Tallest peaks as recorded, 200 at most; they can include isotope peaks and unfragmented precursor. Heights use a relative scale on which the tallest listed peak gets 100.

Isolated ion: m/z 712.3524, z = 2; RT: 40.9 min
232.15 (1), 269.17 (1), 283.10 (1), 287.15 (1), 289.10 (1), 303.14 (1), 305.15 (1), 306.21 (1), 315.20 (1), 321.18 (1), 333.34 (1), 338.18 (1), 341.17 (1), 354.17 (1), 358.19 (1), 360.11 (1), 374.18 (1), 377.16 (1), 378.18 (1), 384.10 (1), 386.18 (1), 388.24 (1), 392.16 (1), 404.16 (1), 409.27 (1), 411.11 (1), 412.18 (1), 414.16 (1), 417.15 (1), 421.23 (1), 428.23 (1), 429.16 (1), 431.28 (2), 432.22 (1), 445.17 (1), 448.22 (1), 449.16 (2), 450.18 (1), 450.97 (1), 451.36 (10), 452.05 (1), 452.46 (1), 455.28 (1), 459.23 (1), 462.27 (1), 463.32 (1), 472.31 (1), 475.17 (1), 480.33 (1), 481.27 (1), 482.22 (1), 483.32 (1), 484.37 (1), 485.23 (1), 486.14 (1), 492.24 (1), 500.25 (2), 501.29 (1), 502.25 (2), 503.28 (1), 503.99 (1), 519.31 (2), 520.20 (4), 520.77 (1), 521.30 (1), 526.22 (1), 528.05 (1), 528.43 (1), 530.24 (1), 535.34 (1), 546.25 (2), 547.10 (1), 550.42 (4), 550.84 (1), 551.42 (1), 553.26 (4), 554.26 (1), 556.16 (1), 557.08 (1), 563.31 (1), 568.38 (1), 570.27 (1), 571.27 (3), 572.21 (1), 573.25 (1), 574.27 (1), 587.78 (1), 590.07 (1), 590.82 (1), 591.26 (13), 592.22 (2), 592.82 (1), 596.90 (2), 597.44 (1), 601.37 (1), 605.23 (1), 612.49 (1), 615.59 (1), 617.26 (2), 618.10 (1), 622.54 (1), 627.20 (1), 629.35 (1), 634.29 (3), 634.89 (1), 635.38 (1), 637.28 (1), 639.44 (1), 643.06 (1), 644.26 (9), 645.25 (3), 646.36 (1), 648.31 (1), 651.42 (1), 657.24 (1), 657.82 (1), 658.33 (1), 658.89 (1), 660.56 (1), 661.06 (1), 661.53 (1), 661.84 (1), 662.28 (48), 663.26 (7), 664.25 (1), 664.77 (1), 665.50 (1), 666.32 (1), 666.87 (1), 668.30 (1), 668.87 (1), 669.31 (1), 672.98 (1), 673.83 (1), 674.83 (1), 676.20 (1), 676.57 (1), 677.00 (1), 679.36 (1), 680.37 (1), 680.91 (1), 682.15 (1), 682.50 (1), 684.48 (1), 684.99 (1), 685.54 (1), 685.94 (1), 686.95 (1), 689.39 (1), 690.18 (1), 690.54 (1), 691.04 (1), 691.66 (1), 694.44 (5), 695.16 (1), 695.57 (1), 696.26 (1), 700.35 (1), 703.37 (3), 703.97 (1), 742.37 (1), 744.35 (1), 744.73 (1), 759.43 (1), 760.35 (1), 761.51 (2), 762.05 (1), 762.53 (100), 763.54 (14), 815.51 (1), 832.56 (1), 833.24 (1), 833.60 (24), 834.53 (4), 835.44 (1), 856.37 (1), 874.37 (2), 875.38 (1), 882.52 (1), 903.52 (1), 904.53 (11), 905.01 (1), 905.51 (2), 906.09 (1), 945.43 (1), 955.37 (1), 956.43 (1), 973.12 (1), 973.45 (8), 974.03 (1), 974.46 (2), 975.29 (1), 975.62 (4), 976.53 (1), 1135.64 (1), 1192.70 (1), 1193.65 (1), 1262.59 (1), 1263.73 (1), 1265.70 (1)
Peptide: AC[+57.0215]GC[+57.0215]AAAPDVK[+304.2071] 99%
Chemical formula: C52[13C]7H99N15[15N]2O19S2 | Matched intensity: 76% | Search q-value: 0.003 | Neutral mass: 1422.690 Da | Order not fixed by the main ion series: A1-C2, G3-C4, P8-D9
Peak identities: 762.53 -> y4+, 662.28 -> b7+, 833.60 -> y5+, 763.54 -> y4+ 13C, 591.26 -> b6+, 904.53 -> y6+, 451.36 -> y1+, 644.26 -> b7-H2O+, 973.45 -> b10+, 663.26 -> b7+ 13C, 550.42 -> y2+, 520.20 -> b5+, 834.53 -> y5+ 13C, 975.62 -> y7+, 634.29 -> a7+, 645.25 -> b7-H2O+ 13C, 703.37 -> p-H2O++, 596.90 -> y9++, 592.22 -> b6+ 13C, 976.53 -> y7+ 13C

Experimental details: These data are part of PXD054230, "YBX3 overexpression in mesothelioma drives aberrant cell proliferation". The sample was taken from Homo sapiens. Proteolysis was carried out with trypsin. The mass spectrometer used was Orbitrap Fusion Lumos, with CID as the fragmentation method. The fragment scans are low resolution (about ±0.5 m/z).